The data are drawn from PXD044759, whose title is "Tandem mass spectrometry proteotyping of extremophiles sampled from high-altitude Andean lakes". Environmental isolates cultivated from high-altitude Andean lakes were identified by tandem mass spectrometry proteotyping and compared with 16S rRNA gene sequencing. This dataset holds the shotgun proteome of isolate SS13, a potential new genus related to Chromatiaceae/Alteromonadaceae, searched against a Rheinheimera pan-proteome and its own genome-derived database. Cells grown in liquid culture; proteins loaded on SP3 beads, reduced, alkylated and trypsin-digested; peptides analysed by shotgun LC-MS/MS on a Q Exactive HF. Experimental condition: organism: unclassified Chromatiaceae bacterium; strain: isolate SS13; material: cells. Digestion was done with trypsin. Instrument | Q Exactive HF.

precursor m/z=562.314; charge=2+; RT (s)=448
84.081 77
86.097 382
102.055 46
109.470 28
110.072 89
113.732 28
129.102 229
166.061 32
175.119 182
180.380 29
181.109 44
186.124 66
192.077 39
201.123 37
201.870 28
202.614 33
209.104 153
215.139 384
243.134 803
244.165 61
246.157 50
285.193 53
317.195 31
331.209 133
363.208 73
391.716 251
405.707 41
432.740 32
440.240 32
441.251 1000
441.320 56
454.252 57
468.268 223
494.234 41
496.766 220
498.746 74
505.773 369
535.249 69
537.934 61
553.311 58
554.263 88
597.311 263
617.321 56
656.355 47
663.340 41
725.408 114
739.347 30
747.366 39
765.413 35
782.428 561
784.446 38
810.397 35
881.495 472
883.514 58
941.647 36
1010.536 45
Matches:
1. IEVGKEHGVR [0.99]
Mods: none
Theoretical neutral mass: 1122.6146 Da
Matched intensity: 78%
Bonds covered: 8 of 9
Neutral mass: 1122.613 Da
Residues whose order the peaks leave open: G8-V9
Assignments: 175.119 -> y1; 331.209 -> y3; 468.268 -> y4; 597.311 -> y5; 725.408 -> y6; 363.208 -> y6^2+; 782.428 -> y7; 391.716 -> y7^2+; 881.495 -> y8; 441.251 -> y8^2+; 1010.536 -> y9; 505.773 -> y9^2+; 243.134 -> b2; 656.355 -> b6; 432.740 -> y8-NH3^2+; 496.766 -> y9-H2O^2+; 215.139 -> a2; 553.311 -> precursor-H2O^2+; 186.124 -> internal GK; 285.193 -> internal VGK; 84.081 -> imm. K-NH3; 86.097 -> imm. L/I; 102.055 -> imm. E; 110.072 -> imm. H